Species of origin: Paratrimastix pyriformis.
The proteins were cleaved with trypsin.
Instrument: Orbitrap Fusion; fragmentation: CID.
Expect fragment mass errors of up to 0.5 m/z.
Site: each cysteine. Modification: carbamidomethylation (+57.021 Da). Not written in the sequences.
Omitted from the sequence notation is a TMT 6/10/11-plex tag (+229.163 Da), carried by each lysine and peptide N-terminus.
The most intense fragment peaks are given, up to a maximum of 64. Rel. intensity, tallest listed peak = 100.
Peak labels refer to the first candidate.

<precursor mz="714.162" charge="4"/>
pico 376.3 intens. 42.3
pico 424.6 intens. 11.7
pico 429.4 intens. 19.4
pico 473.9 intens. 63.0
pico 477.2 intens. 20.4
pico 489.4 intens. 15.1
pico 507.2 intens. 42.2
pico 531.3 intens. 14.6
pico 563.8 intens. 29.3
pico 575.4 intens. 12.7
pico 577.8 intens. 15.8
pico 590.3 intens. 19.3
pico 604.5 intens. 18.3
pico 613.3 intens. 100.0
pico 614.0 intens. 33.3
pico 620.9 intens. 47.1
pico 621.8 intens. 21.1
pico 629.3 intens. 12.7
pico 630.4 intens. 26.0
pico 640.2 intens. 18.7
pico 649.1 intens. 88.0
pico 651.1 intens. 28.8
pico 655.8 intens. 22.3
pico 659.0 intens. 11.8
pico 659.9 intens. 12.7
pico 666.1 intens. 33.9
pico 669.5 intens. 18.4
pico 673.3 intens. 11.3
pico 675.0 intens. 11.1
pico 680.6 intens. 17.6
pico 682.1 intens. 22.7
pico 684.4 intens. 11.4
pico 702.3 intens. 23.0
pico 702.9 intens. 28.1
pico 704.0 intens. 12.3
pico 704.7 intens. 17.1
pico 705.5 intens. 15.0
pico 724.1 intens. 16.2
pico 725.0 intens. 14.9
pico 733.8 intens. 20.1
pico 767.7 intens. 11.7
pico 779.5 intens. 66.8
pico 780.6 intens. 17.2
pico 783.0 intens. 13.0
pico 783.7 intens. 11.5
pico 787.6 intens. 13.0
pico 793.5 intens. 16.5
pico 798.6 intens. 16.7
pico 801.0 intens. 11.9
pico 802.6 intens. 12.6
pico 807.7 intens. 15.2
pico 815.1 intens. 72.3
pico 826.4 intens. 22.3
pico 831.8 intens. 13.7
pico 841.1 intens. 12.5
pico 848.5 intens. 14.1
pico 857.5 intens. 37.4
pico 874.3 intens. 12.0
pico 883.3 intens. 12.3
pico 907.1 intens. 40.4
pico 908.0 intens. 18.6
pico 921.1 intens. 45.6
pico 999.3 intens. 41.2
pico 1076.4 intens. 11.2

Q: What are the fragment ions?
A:
  376.3 y1
  477.2 y2
  507.2 y7^2
  531.3 b3
  590.3 y3
  620.9 y9^2
  630.4 b4
  649.1 b11^2
  779.5 y11^2
  798.6 b6 or b13-H2O^2
  807.7 b13^2
  815.1 y12^2
  857.5 y6
  921.1 b15^2
  999.3 b16^2

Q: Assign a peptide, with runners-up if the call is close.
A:
- MAVVPALENAAMWNIRPGLLTK, very strong, 99%

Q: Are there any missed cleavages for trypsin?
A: None were missed.